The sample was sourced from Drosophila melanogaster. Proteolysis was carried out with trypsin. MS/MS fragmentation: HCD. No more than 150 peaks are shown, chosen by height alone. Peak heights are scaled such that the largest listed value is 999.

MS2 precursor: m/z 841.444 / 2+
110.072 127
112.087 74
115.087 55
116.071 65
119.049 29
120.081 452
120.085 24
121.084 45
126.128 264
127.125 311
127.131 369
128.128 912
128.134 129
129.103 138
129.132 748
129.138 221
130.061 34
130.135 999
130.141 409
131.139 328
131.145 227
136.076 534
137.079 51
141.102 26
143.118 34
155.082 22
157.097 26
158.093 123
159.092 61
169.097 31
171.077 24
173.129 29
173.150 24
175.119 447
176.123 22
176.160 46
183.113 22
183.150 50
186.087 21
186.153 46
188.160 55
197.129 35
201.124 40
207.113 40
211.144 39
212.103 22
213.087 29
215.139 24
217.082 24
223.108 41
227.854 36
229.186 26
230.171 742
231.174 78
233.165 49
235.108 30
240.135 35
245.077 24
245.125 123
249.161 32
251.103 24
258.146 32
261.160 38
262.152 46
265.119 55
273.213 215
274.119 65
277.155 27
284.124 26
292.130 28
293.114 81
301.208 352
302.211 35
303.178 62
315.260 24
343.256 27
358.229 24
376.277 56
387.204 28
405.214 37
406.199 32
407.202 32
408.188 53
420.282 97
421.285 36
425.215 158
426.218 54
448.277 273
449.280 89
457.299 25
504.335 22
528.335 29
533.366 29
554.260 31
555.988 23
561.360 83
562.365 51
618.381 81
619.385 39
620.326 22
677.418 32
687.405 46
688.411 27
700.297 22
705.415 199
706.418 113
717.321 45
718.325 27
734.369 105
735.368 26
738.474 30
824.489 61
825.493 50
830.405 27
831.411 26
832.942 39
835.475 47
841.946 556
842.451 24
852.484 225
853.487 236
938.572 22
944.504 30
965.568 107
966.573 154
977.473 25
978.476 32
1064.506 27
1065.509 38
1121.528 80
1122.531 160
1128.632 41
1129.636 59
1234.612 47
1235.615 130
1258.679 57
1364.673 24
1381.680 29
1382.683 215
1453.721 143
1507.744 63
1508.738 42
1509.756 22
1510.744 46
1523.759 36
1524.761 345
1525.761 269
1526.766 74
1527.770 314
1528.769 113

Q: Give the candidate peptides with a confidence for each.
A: [TMT6plex]-AFLGSFLYEYSR - firm, 99%

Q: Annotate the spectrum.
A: 112.087 immonium R-NH3, 120.081 immonium F, 121.084 immonium F M+1, 126.128 reporter, 127.125 reporter, 127.131 reporter, 128.128 reporter, 128.134 reporter, 129.132 reporter, 129.138 reporter, 130.135 reporter, 130.141 reporter, 131.139 reporter, 131.145 reporter, 136.076 immonium Y, 137.079 immonium Y M+1, 158.093 y1-NH3, 175.119 y1, 176.123 y1 M+1, 207.113 int SF-CO, 223.108 int YS-CO, 230.171 whole tag, 231.174 whole tag M+1, 233.165 int FL-CO, 235.108 int SF, 240.135 int LGS-H2O, 245.125 y2-NH3, 249.161 int LY-CO, 251.103 int YS, 258.146 int LGS, 261.160 int FL, 262.152 y2, 265.119 int YE-CO, 273.213 a1, 274.119 int GSF-H2O, 277.155 int LY, 292.130 int GSF, 293.114 int YE, 301.208 b1, 302.211 b1 M+1, 405.214 int FLGS, 406.199 int LYE, 407.202 y3-H2O, 408.188 y3-NH3, 420.282 a2, 421.285 a2 M+1, 425.215 y3, 426.218 y3 M+1, 448.277 b2, 449.280 b2 M+1, 533.366 a3, 554.260 y4, 561.360 b3, 562.365 b3 M+1, 618.381 b4, 619.385 b4 M+1, 677.418 a5, 687.405 b5-H2O, 688.411 b5-H2O M+1, 700.297 y5-NH3, 705.415 b5, 706.418 b5 M+1, 717.321 y5, 718.325 y5 M+1, 824.489 a6, 825.493 a6 M+1, 830.405 y6, 831.411 y6 M+1, 852.484 b6, 853.487 b6 M+1, 965.568 b7, 977.473 y7, 1064.506 y8, 1121.528 y9, 1128.632 b8, 1234.612 y10, 1381.680 y11

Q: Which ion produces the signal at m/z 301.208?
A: The peak at m/z 301.208 comes from b1, that is, the first residue (A), charge 1+.

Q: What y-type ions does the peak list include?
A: y1, y2, y3, y4, y5, y6, y7, y8, y9, y10 and y11.